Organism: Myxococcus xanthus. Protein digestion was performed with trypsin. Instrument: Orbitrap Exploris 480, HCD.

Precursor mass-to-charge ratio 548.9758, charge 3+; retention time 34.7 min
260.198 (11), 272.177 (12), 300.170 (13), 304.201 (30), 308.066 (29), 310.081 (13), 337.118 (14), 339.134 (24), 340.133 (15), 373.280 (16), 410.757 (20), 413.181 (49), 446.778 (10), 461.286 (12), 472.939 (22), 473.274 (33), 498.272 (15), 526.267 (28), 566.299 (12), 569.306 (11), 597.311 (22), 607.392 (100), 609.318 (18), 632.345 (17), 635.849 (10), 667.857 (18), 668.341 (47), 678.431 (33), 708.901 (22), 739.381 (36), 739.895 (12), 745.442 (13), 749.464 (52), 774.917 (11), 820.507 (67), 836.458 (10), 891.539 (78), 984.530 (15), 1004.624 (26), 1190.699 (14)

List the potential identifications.
LDPEWLAAAAPHLLK (0.99)

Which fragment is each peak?
607.39	y5
891.54	y9
820.51	y8
749.46	y7
413.18	int PEW
668.34	int PEWLAA
678.43	y6
473.27	y13(3+)+i
304.20	y5(2+)
526.27	int PEWL
1004.62	y10
472.94	y13(3+)
708.90	y13(2+)
410.76	y8(2+)
373.28	y3
1190.70	y11
300.17	int WL
272.18	int WL-CO
461.29	int PHLL
260.20	y2